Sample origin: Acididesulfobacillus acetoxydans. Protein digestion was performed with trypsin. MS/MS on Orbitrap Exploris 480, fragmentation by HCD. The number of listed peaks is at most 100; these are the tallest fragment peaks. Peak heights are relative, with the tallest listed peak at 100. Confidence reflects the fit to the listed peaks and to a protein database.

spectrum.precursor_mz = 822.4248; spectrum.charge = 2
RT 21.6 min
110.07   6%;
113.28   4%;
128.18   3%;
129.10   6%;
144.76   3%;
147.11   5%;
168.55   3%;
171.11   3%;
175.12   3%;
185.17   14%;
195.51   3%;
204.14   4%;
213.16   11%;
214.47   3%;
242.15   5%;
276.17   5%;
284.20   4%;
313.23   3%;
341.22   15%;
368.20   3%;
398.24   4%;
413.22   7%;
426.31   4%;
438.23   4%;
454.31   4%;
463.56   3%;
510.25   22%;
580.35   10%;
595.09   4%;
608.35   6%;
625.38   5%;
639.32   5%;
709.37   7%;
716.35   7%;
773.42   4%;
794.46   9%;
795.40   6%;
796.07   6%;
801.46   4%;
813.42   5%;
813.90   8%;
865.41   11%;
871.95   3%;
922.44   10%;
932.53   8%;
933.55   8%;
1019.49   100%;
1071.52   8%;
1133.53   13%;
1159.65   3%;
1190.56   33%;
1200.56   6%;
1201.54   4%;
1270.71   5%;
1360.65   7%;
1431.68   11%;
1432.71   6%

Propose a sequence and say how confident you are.
VIAGLGNPGPEYAETR [0.99]

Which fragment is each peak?
* 171.11 = GL internal
* 175.12 = y1
* 185.17 = a2
* 213.16 = b2
* 242.15 = IAG internal
* 276.17 = y2
* 284.20 = b3
* 313.23 = a4
* 341.22 = b4
* 426.31 = a5
* 454.31 = b5
* 510.25 = y9 2+
* 608.35 = b7-NH3
* 625.38 = b7
* 639.32 = y5
* 716.35 = y14 2+
* 813.42 = precursor-H2O 2+
* 865.41 = y7
* 922.44 = y8
* 1019.49 = y9
* 1133.53 = y10
* 1190.56 = y11
* 1360.65 = y13
* 1431.68 = y14